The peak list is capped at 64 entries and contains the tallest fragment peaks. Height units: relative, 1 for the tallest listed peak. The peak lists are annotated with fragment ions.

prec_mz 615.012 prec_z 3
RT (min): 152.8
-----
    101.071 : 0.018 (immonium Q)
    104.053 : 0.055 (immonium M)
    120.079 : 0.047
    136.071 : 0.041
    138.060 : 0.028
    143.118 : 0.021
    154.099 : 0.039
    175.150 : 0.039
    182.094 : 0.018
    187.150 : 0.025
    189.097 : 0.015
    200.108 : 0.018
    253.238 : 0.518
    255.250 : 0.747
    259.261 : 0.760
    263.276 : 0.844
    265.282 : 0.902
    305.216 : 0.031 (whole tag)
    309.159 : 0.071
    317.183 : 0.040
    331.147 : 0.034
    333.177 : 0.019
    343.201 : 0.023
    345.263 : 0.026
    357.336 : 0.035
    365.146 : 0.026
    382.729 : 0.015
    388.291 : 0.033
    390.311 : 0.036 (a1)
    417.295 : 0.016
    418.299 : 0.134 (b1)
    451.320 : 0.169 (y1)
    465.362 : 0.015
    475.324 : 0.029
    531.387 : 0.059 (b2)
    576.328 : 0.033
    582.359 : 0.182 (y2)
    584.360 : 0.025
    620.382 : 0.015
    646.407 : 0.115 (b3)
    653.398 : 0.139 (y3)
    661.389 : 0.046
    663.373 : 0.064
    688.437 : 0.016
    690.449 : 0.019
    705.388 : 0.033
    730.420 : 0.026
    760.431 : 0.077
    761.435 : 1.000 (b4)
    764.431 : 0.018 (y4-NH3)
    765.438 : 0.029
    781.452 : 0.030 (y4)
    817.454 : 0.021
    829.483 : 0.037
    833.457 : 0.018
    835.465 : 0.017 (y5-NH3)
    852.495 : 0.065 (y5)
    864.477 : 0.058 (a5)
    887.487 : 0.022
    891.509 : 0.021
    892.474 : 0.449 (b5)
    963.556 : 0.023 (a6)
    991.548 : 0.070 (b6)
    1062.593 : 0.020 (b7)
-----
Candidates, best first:
1. [TMTpro]-LIDDMVAQAMK[TMTpro] - 99%
Molecular formula: C68[13C]14H141N15[15N]4O23S2
Bond coverage: 10 of 10
Residues the ladder does not order: none

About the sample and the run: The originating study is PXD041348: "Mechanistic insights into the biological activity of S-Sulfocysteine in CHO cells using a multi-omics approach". Species: Cricetulus griseus. Experimental condition: run type: fraction series; strain: CHO-K1 GS; material: cells; extract: tryptic peptides, high pH reversed-phase fraction; fraction: fraction 3. Peptides were generated by digestion with trypsin. Acquired on timsTOF Pro.